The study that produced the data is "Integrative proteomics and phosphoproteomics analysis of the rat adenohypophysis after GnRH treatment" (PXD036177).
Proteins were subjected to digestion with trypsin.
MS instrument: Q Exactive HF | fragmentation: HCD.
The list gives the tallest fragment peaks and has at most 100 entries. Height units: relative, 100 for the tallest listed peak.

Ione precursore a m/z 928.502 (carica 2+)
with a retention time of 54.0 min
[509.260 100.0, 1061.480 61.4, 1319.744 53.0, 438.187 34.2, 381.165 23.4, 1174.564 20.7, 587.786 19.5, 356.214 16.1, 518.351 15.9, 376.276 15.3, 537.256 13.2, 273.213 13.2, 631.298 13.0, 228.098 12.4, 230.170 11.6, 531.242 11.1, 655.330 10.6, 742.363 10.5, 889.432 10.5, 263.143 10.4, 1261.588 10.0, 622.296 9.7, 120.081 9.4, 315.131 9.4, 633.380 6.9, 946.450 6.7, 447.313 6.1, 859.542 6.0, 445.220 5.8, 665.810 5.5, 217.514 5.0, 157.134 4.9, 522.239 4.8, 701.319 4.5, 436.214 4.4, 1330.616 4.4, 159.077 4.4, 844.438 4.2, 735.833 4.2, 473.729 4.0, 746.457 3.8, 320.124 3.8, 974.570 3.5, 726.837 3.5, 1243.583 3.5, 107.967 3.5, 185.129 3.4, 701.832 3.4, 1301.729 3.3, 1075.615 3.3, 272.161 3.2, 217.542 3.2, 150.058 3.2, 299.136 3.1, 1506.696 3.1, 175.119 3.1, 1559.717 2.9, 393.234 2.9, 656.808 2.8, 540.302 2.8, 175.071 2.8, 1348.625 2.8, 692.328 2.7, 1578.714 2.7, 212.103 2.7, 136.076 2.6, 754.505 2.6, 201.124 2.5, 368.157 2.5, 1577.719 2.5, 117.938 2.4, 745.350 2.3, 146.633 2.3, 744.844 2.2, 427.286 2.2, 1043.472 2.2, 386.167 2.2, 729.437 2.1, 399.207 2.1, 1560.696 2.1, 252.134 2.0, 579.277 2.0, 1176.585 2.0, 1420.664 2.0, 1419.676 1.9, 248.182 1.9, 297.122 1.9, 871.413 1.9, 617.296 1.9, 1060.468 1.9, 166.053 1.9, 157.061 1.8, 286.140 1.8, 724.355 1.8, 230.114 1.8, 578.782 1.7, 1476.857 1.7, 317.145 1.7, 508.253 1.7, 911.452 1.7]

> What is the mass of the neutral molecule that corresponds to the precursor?
Taking the proton mass 1.00728 off the m/z and then multiplying by 2 gives 1854.989 Da.

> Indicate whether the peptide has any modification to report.
Reportable modification: yes; a TMT 6/10/11-plex tag on the N-terminus, trioxidation on C1 and a TMT 6/10/11-plex tag on K13.

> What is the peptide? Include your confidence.
(tmt)-C(triox)GVPFTDLLDAAK(tmt) (confidence 90%)

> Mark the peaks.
{"120.081": "immonium F", "230.170": "whole tag", "376.276": "y1+", "381.165": "b1+", "438.187": "b2+", "447.313": "y2+", "509.260": "a3+", "518.351": "y3+", "537.256": "b3+", "633.380": "y4+", "729.437": "y5-NH3+", "746.457": "y5+", "859.542": "y6+", "974.570": "y7+", "1075.615": "y8+", "1301.729": "y10-H2O+", "1319.744": "y10+"}

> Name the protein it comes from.
AMP deaminase 2 (Ampd2, Q02356), residues 176 to 188.

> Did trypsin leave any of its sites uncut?
It has none.

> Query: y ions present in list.
y1, y2, y3, y4, y5, y6, y7, y8 and y10.

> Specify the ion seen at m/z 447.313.
The identity of the m/z 447.313 peak is y2+: the last 2 residues (AK), charge 1+.